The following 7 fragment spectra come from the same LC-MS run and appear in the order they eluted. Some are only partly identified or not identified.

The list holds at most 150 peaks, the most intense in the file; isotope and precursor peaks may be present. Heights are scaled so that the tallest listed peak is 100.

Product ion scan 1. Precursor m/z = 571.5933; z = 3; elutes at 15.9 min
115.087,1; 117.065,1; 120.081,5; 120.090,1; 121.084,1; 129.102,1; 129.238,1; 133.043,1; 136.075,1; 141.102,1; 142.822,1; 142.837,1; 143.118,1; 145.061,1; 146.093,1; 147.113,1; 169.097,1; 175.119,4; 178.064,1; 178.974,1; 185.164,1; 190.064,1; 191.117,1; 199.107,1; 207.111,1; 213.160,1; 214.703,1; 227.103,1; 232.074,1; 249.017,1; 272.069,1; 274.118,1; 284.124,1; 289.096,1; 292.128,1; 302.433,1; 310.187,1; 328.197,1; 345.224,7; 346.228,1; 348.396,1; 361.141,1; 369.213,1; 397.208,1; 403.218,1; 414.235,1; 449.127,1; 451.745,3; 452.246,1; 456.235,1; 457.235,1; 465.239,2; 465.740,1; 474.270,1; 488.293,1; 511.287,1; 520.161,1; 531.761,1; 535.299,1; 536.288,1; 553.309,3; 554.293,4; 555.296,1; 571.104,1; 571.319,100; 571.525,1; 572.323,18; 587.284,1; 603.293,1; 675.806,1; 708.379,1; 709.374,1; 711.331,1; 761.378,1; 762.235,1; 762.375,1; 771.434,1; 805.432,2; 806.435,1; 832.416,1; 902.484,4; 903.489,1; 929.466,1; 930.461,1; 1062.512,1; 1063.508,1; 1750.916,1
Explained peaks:
a2: 117.065
Imm-F: 120.081
Imm-F isotope: 121.084
Imm-C(cam): 133.043
Imm-Y: 136.075
b2: 145.061
y1: 175.119
b3-H2O: 274.118
b3: 292.128
y6++: 403.218
int(C[Carbamidomethyl]QC[Carbamidomethyl]): 449.127
y7++: 451.745
y7++ isotope: 452.246
y3: 488.293
int(AC[Carbamidomethyl]QC[Carbamidomethyl]): 520.161
y8++: 531.761
y10++: 675.806
y5: 708.379
y6: 805.432
y6 isotope: 806.435
y7: 902.484
y7 isotope: 903.489
y8: 1062.512
y8 isotope: 1063.508
Peptide matches: {"GSFAC[Carbamidomethyl]QC[Carbamidomethyl]PPGYQK[Carbamidomethyl]R": "75%", "none of these": "25%"}

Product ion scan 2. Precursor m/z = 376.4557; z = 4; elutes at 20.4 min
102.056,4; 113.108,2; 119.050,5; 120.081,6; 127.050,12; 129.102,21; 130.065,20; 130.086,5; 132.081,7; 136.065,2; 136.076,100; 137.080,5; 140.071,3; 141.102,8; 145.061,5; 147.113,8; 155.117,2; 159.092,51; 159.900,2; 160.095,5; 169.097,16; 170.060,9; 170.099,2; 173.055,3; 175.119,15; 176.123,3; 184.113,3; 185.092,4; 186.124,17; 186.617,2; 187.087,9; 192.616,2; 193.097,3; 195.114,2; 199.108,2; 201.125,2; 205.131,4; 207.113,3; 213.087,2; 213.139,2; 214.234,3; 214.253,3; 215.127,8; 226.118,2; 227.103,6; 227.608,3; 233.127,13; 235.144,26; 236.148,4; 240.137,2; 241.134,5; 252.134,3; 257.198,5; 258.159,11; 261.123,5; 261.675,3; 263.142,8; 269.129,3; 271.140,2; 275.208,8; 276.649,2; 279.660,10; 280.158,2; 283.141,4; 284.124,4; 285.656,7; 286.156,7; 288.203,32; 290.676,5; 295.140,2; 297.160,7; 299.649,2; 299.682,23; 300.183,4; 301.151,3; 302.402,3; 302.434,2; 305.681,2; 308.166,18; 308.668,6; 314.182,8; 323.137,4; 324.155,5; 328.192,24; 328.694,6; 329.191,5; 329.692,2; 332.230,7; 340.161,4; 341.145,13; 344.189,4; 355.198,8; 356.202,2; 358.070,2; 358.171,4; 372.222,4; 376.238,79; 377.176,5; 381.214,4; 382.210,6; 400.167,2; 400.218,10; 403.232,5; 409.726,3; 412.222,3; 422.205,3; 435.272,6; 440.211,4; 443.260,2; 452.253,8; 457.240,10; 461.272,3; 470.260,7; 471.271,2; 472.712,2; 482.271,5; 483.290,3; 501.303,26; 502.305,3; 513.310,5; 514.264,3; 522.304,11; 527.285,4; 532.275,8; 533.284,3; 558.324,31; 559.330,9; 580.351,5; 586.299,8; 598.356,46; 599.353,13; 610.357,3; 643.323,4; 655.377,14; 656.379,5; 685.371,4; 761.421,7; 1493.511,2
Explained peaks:
Imm-E: 102.056
y1-H2O: 129.102
y1-NH3: 130.086
Imm-Y: 136.076
Imm-Y isotope: 137.080
a2: 145.061
y1: 147.113
Imm-W: 159.092
Imm-W isotope: 160.095
b2: 173.055
y2-H2O: 257.198
y2: 275.208
y5-H2O++: 290.676
y5++: 299.682
y5++ isotope: 300.183
int(PPE): 324.155
b3-H2O: 340.161
b3-NH3: 341.145
int(PEK): 355.198
int(PEK) isotope: 356.202
b3: 358.171
y6++: 381.214
int(DK[Carbamidomethyl]V): 400.218
b4-NH3: 440.211
int(PPEK): 452.253
b4: 457.240
int(K[Carbamidomethyl]VW): 471.271
y4-H2O: 483.290
y4: 501.303
y4 isotope: 502.305
y5-H2O: 580.351
int(DK[Carbamidomethyl]VW): 586.299
y5: 598.356
b5: 643.323
y6: 761.421
Peptide matches: {"GDK[Carbamidomethyl]VWVYPPEKK": "40%", "GDKVWVYPPEK[Carbamidomethyl]K": "15%", "GDKVWVYPPE[Carbamidomethyl]KK": "5%", "none of these": "40%"}

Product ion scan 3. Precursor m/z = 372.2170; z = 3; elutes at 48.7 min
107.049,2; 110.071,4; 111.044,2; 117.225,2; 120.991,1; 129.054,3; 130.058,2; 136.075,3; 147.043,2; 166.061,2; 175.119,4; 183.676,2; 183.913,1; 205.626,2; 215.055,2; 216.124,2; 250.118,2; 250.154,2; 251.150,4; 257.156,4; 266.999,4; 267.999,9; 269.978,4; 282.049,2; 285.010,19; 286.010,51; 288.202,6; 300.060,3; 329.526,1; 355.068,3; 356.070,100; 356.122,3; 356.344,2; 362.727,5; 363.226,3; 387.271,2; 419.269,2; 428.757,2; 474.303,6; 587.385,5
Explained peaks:
Imm-H: 110.071
Imm-Y: 136.075
y1: 175.119
a2: 250.118
y2: 288.202
y6++: 362.727
y6++ isotope: 363.226
y3: 387.271
y7++: 419.269
y4: 474.303
y5: 587.385
Peptide matches: {"NYLHLSVLR": "90%"}
Modified residues: none; Share of listed intensity explained: 15%; Taxon: Homo sapiens

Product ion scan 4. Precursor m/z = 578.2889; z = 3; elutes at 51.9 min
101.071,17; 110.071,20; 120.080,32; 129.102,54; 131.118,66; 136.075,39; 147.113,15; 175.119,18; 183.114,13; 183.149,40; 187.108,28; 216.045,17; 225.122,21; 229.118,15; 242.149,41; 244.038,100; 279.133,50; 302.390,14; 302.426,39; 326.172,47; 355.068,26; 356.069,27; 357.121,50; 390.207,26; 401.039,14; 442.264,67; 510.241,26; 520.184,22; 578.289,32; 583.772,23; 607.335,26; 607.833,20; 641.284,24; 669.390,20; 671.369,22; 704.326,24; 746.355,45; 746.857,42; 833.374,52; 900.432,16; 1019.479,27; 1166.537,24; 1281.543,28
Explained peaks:
Imm-Q: 101.071
Imm-F: 120.080
y1: 175.119
b2-NH3: 225.122
b2: 242.149
int(PLD): 326.172
y3: 390.207
y8++: 510.241
p+++: 578.289
y9++: 583.772
y10++: 641.284
y6: 704.326
y12++: 746.355
y12++ isotope: 746.857
y7: 833.374
y8: 1019.479
y9: 1166.537
y10: 1281.543
Peptide matches: {"LQPLDFK[Carboxymethyl]ENAEQSR": "75%", "none of these": "25%"}

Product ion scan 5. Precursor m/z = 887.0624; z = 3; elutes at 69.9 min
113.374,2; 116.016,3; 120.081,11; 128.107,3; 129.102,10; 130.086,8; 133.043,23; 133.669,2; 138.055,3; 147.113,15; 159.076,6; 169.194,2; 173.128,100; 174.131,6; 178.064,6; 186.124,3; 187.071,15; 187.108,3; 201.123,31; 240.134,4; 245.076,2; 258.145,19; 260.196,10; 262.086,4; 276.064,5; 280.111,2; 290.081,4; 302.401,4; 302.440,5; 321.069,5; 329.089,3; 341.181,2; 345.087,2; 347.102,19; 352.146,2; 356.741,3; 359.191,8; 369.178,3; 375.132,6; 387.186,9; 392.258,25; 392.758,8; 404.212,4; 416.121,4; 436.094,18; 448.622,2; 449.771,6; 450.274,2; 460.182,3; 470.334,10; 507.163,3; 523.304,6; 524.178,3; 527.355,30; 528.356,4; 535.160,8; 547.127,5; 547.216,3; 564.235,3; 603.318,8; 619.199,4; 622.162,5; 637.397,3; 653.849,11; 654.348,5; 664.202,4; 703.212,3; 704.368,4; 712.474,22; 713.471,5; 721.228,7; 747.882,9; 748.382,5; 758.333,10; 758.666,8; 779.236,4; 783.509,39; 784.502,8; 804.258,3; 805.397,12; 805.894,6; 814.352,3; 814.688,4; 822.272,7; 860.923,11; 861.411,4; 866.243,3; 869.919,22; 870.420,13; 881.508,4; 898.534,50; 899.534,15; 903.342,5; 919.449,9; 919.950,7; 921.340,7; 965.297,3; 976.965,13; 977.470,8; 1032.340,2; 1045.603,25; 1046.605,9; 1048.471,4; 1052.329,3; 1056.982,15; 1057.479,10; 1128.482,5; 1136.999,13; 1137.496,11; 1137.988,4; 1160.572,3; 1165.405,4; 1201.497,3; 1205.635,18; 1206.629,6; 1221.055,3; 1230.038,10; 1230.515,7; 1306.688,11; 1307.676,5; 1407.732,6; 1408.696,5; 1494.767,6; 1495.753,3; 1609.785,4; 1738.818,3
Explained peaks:
Imm-F: 120.081
y1-H2O: 129.102
y1-NH3: 130.086
Imm-C(cam): 133.043
y1: 147.113
int(GE-CO): 159.076
a2: 173.128
a2 isotope: 174.131
int(GE): 187.071
b2: 201.123
b3-H2O: 240.134
int(ED): 245.076
b3: 258.145
y2: 260.196
int(TC[Carbamidomethyl]): 262.086
int(C[Carbamidomethyl]D): 276.064
int(EC[Carbamidomethyl]): 290.081
int(C[Carbamidomethyl]C[Carbamidomethyl]): 321.069
int(GEC[Carbamidomethyl]-H2O): 329.089
int(K[Carboxymethyl]GP): 341.181
int(GEC[Carbamidomethyl]): 347.102
a4: 359.191
b4-H2O: 369.178
int(C[Carbamidomethyl]DV): 375.132
b4: 387.186
int(C[Carbamidomethyl]C[Carbamidomethyl]D): 436.094
y8++: 449.771
y8++ isotope: 450.274
int(LGEC[Carbamidomethyl]): 460.182
y4: 470.334
y9++: 523.304
y5: 527.355
y5 isotope: 528.356
int(C[Carbamidomethyl]C[Carbamidomethyl]DV): 535.160
b5: 547.216
y10++: 603.318
y11++: 653.849
y11++ isotope: 654.348
y12++: 704.368
y13++: 747.882
y13++ isotope: 748.382
y7: 784.502
b7-H2O: 804.258
y14++: 805.397
y14++ isotope: 805.894
b7: 822.272
y15-H2O++: 860.923
y15-NH3++: 861.411
y15++: 869.919
y15++ isotope: 870.420
y8-NH3: 881.508
y8: 898.534
y8 isotope: 899.534
b8-H2O: 903.342
y16++: 919.449
y16++ isotope: 919.950
b8: 921.340
y17++: 976.965
y17++ isotope: 977.470
y9: 1045.603
y9 isotope: 1046.605
y18-NH3++: 1048.471
y18++: 1056.982
y18++ isotope: 1057.479
y19-NH3++: 1128.482
y19++: 1136.999
y19++ isotope: 1137.496
b10: 1165.405
y10: 1205.635
y10 isotope: 1206.629
y21++: 1230.038
y11: 1306.688
y12: 1407.732
y13: 1494.767
y14: 1609.785
y15: 1738.818
Peptide matches: {"SLGEC[Carbamidomethyl]C[Carbamidomethyl]DVEDSTTC[Carbamidomethyl]FNAK[Carboxymethyl]GPLLK": "75%", "none of these": "25%"}

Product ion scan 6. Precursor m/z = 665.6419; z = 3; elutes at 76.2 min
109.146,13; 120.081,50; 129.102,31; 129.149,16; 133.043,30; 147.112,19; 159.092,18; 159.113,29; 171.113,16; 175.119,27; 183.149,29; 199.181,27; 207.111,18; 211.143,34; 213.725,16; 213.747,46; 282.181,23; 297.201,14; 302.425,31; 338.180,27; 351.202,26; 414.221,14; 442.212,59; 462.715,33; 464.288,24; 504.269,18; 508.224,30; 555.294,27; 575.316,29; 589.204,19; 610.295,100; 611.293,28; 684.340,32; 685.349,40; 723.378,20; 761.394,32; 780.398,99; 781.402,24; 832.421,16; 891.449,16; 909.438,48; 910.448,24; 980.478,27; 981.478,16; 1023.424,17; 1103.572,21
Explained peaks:
Imm-C(cam): 133.043
int(GL): 171.113
y1: 175.119
a2: 183.149
b2: 211.143
b3: 282.181
y2: 338.180
b4: 442.212
b5: 555.294
y5: 610.295
y5 isotope: 611.293
b6: 684.340
y6: 723.378
y7: 780.398
y7 isotope: 781.402
y8: 909.438
y8 isotope: 910.448
y9: 980.478
y9 isotope: 981.478
Peptide matches: {"[Delta:H(2)C(2)]-LAAC[Carbamidomethyl]LEGNC[Carbamidomethyl]AEGLGTNYR": "90%"}
Modified residues: an acetaldehyde adduct on the N-terminus, carbamidomethylation on C4 and carbamidomethylation on C9; Share of listed intensity explained: 51%; Taxon: Homo sapiens

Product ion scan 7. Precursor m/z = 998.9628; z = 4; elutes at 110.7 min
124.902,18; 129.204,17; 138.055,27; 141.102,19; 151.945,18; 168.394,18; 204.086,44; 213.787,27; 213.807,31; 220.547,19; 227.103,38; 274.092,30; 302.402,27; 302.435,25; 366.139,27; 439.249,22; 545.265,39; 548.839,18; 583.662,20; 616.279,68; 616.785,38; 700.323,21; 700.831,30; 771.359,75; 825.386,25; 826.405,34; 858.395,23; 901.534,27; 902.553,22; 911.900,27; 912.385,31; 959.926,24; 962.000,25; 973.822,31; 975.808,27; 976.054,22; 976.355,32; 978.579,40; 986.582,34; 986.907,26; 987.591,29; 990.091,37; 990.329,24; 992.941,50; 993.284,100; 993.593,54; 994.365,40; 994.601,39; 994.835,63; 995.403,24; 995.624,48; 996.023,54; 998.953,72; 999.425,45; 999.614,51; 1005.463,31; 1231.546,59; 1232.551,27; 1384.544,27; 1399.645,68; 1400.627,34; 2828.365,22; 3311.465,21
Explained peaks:
y5: 545.265
y11++: 616.279
y11++ isotope: 616.785
y13++: 700.323
y13++ isotope: 700.831
y7: 771.359
y8: 858.395
b17++: 911.900
b18-NH3++: 959.926
p++++: 998.953
y9: 1005.463
y11: 1231.546
y11 isotope: 1232.551
b13: 1384.544
y13: 1399.645
Peptide matches: {"LHDN[Deamidated]QN[Deamidated]GWSGDSAPVELILSDETLPAPEFSPEPESGR": "50%", "LHDNQ[Deamidated]N[Deamidated]GWSGDSAPVELILSDETLPAPEFSPEPESGR": "10%", "none of these": "40%"}

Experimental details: Organism: Homo sapiens. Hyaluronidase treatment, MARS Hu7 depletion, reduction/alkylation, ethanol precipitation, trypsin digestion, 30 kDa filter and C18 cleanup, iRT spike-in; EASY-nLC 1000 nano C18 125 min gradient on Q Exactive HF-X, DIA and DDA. Sample details: material: synovial fluid; clinical group: knee osteoarthritis. Proteolysis: trypsin. Instrument: Q Exactive HF-X, HCD.